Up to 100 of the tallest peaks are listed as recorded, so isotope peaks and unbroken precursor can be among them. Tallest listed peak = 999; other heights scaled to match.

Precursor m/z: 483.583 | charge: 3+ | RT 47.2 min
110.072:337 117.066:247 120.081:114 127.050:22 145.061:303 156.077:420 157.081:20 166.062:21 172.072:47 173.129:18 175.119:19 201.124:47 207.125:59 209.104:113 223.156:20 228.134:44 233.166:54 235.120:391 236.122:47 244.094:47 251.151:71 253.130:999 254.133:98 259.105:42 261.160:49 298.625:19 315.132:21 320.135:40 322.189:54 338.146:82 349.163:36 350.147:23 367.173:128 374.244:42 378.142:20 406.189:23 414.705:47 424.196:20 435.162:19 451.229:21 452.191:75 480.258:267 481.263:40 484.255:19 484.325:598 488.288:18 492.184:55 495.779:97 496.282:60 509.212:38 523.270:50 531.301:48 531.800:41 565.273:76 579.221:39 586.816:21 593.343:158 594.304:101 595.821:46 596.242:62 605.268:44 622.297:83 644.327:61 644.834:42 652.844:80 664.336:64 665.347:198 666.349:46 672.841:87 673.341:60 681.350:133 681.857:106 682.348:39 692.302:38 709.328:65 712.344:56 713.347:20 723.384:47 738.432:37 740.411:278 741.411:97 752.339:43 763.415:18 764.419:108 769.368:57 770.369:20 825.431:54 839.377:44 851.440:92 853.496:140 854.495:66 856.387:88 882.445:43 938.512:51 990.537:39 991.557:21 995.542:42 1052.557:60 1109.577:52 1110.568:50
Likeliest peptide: SGNEAHLFILNPH
Assignment confidence: near certain, 99%
Close rivals: none close
Modifications: none; Molecular formula: C65H97N19O19; Theoretical neutral mass: 1447.7208 Da; Intensity explained: 71%; Species: Homo sapiens; Order taken from the database: none
Matched peaks:
y2 253.13
y1 156.08
y2-H2O 235.12
imm. H 110.07
b2 145.06
y6 740.41
y4 480.26
a2 117.07
y5 593.34
y7 853.50
y12++ 681.35
y3 367.17
imm. F 120.08
int AH 209.10
y12++ 13C 681.86
y2 13C 254.13
y8++ 495.78
y6 13C 741.41
b8 856.39
y12-NH3++ 672.84
int EAH 338.15
y11++ 652.84
int NEAH 452.19
int HL 251.15
y7 13C 854.50
b7 709.33
b6 596.24
y11-NH3++ 644.33
y12-NH3++ 13C 673.34
y8++ 13C 496.28
int AHL 322.19
int LF-CO 233.17
int LF 261.16
y9++ 531.30
int GN 172.07
y6-NH3 723.38
y2-H2O 13C 236.12
int NE 244.09
y10++ 595.82
int LN 228.13
b8-NH3 839.38
y11-NH3++ 13C 644.83
b3 259.11
int LFI 374.24
y9++ 13C 531.80
int EAH-H2O 320.14
y4 13C 481.26
b6-NH3 579.22
b7-NH3 692.30
y3-H2O 349.16
y3-NH3 350.15
b2-H2O 127.05
int EAHL 451.23
int NEA 315.13
y10-H2O++ 586.82
y1 13C 157.08
int HL-CO 223.16
b6++ 298.63
int FILN 488.29

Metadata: This sample is of Homo sapiens origin. Dissociation method: HCD.